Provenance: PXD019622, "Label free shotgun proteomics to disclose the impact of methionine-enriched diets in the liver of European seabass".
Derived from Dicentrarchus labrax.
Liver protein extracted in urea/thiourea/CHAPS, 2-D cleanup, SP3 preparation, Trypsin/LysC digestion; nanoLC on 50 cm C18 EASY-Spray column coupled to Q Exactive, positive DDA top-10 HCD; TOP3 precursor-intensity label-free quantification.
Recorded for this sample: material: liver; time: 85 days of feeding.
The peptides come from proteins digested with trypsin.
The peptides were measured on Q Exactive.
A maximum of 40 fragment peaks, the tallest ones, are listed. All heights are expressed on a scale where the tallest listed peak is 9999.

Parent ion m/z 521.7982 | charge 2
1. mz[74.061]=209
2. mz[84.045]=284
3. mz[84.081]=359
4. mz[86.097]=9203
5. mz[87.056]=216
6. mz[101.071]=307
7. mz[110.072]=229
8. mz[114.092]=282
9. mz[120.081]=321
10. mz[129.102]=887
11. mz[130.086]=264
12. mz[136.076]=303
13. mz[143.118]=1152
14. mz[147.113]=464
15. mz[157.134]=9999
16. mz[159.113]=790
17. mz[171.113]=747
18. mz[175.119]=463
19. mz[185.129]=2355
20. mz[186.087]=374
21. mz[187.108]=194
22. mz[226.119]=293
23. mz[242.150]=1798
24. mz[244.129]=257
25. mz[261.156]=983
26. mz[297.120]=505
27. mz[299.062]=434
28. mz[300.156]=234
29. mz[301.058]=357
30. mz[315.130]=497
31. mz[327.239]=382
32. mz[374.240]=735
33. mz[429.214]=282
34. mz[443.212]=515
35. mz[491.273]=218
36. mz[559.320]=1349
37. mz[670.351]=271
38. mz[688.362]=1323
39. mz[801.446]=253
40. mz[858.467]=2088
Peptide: AIGLEGQLNK
Probability: 0.99
Modifications: none; Elemental formula: C45H79N13O15; Calculated monoisotopic mass: 1041.5819 Da; Error: -0.0 ppm; Bonds covered: 7 of 9; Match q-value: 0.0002; Measured neutral mass: 1041.582 Da; Order not fixed by the main ion series: A1-I2, G6-Q7
Identified fragments:
1. mz[74.061]=209 = unknown
2. mz[84.045]=284 = imm(E-H2O)
3. mz[84.081]=359 = imm(K-NH3)
4. mz[86.097]=9203 = imm(L/I)
5. mz[87.056]=216 = imm(N)
6. mz[101.071]=307 = imm(Q)
7. mz[110.072]=229 = unknown
8. mz[114.092]=282 = unknown
9. mz[120.081]=321 = unknown
10. mz[129.102]=887 = y1-H2O
11. mz[130.086]=264 = y1-NH3
12. mz[136.076]=303 = unknown
13. mz[143.118]=1152 = IG-CO internal
14. mz[147.113]=464 = y1
15. mz[157.134]=9999 = a2
16. mz[159.113]=790 = unknown
17. mz[171.113]=747 = IG internal
18. mz[175.119]=463 = unknown
19. mz[185.129]=2355 = b2
20. mz[186.087]=374 = GQ internal
21. mz[187.108]=194 = unknown
22. mz[226.119]=293 = unknown
23. mz[242.150]=1798 = b3
24. mz[244.129]=257 = y2-NH3
25. mz[261.156]=983 = y2
26. mz[297.120]=505 = EGQ-H2O internal
27. mz[299.062]=434 = unknown
28. mz[300.156]=234 = GLE internal
29. mz[301.058]=357 = unknown
30. mz[315.130]=497 = EGQ internal
31. mz[327.239]=382 = unknown
32. mz[374.240]=735 = y3
33. mz[429.214]=282 = unknown
34. mz[443.212]=515 = unknown
35. mz[491.273]=218 = unknown
36. mz[559.320]=1349 = y5
37. mz[670.351]=271 = y6-H2O
38. mz[688.362]=1323 = y6
39. mz[801.446]=253 = y7
40. mz[858.467]=2088 = y8